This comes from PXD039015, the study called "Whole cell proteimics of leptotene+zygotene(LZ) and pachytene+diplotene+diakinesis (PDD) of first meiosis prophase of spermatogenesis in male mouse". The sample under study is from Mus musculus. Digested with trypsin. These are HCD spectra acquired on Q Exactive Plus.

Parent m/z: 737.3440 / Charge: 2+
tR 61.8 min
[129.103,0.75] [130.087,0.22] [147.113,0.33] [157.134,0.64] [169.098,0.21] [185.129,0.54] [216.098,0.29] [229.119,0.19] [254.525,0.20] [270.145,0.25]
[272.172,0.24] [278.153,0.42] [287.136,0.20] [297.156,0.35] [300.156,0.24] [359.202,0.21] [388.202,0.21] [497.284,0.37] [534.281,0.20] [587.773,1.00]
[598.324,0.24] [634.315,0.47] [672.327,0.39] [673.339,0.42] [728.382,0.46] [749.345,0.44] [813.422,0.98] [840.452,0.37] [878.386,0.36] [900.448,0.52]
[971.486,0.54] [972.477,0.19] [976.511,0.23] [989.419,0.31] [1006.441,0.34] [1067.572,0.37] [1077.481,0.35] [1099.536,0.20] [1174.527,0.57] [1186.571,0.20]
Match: ALDPAQEN[+0.9840]GSSQQK
Posterior probability: 98%
Close rivals: none
Modified residues: deamidation on N8 | Chemical formula: C59H96N18O26 | Precursor mass error: -0.6 ppm | Intensity explained: 46% | Bonds covered: 8 of 13 | Protein: Endoribonuclease Dicer (Dicer1, Q8R418) | Stretches of unproven order: A1-L2, G9-Q13
Annotated peaks: 147.113 (y1 +K); 634.315 (y6); 749.345 (y7 +N[+0.9840]); 878.386 (y8 +E); 1006.441 (y9 +Q); 1077.481 (y10 +A); 1174.527 (y11 +P); 587.773 (y11++); 185.129 (b2 +AL); 300.156 (b3 +D); 129.103 (y1-H2O); 130.087 (y1-NH3); 989.419 (y9-NH3); 157.134 (a2); 297.156 (internal PAQ)